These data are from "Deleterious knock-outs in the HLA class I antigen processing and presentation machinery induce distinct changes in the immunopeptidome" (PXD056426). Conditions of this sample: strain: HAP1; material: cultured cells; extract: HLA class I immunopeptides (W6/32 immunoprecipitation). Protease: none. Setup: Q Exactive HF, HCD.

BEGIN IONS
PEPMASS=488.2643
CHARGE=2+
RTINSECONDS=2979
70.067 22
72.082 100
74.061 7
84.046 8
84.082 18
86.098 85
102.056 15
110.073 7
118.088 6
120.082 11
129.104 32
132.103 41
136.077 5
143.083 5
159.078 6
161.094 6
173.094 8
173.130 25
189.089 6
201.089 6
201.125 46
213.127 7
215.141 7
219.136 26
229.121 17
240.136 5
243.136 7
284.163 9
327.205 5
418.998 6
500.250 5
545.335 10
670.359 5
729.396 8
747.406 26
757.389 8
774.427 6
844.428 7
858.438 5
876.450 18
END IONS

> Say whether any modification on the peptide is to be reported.
No, none to report.

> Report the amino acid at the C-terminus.
Leucine or isoleucine, i.e. L/I.

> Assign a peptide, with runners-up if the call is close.
- VEDRIGSSL 99%

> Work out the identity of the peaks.
72.082,imm(V)
84.046,imm(E-H2O)
86.098,imm(L/I)
102.056,imm(E)
132.103,y1
201.125,a2
219.136,y2
229.121,b2
500.250,b4
670.359,b6
729.396,y7-H2O
747.406,y7
757.389,b7
844.428,b8
858.438,y8-H2O
876.450,y8

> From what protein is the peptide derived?
Ubiquitin carboxyl-terminal hydrolase 32 (USP32, Q8NFA0), residues 443 to 451.

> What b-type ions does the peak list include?
b2, b4, b6, b7 and b8.

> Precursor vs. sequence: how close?
The calculated value is m/z 488.2589, and the resulting error is +11.0 ppm.

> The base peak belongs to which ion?
The peak at m/z 72.082 is assigned to imm(V), which represents the immonium ion of valine.